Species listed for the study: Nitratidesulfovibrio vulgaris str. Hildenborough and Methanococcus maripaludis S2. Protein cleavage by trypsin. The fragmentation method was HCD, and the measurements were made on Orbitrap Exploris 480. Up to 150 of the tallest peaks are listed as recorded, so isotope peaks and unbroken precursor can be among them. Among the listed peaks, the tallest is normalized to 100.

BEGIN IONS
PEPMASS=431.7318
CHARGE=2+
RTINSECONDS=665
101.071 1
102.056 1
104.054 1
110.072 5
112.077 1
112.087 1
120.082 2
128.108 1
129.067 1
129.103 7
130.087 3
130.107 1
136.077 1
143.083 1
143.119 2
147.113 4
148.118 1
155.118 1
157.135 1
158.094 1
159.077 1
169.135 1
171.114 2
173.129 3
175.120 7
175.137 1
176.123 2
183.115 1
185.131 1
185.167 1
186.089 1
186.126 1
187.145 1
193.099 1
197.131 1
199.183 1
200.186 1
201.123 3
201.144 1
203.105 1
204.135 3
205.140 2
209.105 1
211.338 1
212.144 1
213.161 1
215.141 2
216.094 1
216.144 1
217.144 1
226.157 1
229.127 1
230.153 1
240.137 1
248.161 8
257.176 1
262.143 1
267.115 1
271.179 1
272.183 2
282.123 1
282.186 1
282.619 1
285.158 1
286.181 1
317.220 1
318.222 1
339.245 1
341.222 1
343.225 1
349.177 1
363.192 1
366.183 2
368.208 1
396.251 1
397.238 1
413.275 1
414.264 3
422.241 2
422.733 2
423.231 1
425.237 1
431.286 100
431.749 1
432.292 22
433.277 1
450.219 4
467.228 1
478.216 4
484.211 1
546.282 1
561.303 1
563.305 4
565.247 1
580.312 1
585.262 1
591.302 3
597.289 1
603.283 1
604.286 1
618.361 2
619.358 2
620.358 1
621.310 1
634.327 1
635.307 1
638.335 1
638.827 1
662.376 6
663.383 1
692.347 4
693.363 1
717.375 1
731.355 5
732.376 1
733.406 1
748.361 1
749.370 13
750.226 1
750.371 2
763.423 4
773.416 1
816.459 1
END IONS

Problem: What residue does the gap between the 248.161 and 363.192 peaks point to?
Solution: Delta = 115.031; match: aspartate (D) (residue mass 115.027).

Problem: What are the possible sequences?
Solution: {"LGTIDDTK": "very strong, 99%"}

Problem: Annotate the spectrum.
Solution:
147.113  y1 +K
248.161  y2 +T
363.192  y3 +D
478.216  y4 +D
591.302  y5 +I
692.347  y6 +T
749.370  y7 +G
171.114  b2 +LG
129.103  y1-H2O
130.087  y1-NH3
230.153  y2-H2O
731.355  y7-H2O
366.183  y7-H2O(2+)
597.289  b6-H2O
143.119  a2
130.107  y1-H2O 13C
148.118  y1 13C
750.371  y7 13C